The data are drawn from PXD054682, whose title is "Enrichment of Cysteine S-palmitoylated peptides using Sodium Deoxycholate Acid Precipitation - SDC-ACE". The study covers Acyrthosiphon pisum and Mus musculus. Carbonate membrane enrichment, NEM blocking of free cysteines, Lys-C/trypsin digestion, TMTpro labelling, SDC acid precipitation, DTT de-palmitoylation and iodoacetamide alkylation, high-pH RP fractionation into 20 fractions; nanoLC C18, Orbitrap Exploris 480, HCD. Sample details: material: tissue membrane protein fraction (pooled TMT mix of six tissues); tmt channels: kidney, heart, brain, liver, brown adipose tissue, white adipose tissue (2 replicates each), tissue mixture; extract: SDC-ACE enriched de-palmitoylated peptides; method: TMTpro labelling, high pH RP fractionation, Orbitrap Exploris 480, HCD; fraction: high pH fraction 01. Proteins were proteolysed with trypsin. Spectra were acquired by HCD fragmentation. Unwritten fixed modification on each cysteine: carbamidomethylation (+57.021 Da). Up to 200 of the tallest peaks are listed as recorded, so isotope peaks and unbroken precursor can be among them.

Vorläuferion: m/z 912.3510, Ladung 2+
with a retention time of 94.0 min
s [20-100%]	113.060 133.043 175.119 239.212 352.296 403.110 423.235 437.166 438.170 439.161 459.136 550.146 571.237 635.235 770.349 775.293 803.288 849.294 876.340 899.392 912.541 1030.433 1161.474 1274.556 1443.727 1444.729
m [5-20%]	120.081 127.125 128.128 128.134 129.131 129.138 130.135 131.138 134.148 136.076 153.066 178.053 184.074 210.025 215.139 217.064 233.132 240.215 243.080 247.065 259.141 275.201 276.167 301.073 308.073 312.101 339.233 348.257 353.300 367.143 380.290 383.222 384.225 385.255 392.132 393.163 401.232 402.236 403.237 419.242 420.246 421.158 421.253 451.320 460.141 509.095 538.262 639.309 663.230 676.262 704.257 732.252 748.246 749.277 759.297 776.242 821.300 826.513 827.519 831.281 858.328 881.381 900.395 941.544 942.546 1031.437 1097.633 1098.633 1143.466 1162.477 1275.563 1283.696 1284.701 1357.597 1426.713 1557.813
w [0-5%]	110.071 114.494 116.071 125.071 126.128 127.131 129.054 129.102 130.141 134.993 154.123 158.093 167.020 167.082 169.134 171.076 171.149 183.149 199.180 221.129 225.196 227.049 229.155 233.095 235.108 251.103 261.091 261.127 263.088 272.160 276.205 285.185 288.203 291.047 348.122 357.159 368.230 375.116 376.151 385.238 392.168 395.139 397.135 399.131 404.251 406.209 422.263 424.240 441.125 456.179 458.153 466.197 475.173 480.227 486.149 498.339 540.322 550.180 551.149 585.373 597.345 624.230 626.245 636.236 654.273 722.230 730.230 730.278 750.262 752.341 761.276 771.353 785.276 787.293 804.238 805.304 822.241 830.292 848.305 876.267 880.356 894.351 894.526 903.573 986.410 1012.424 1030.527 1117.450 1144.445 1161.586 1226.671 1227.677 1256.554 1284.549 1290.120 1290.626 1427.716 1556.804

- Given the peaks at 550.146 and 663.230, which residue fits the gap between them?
  Difference 113.084, in line with leucine or isoleucine (L/I) (residue mass 113.084).

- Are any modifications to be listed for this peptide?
  Yes. What should be reported: cyclisation to pyroglutamate on the N-terminus and oxidation on M4.

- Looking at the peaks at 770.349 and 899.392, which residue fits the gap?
  The separation is 129.043, consistent with glutamate (E) at residue mass 129.043.

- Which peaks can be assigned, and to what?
  175.119 -> y1 | 276.167 -> y2 | 423.235 -> y3 | 538.262 -> y4 | 639.309 -> y5 | 770.349 -> y6 | 899.392 -> y7 | 1030.433 -> y8 | 1161.474 -> y9 | 1274.556 -> y10 | 243.080 -> b2 | 403.110 -> b3 | 550.146 -> b4 | 663.230 -> b5 | 158.093 -> y1-NH3 | 259.141 -> y2-NH3 | 406.209 -> y3-NH3 | 752.341 -> y6-H2O | 881.381 -> y7-H2O | 1012.424 -> y8-H2O | 1143.466 -> y9-H2O | 1144.445 -> y9-NH3 | 1256.554 -> y10-H2O | 1357.597 -> y11-CH4SO | 486.149 -> b4-CH4SO | 375.116 -> a3 | 635.235 -> a5 | 880.356 -> p-CH4SO^2 | 348.122 -> internal MTD | 392.132 -> internal MME | 392.168 -> internal M[+15.9949]IM | 421.158 -> internal CM[+15.9949]I | 120.081 -> Imm-F | 133.043 -> Imm-C(cam) | 424.240 -> y3 13C | 551.149 -> b4 13C | 636.236 -> a5 13C | 771.353 -> y6 13C | 900.395 -> y7 13C | 1031.437 -> y8 13C | 1162.477 -> y9 13C | 1275.563 -> y10 13C

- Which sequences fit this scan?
  [-17.0265]-QMCM[+15.9949]IMMEMTDFTR [almost certain]

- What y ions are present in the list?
  y1, y2, y3, y4, y5, y6, y7, y8, y9 and y10.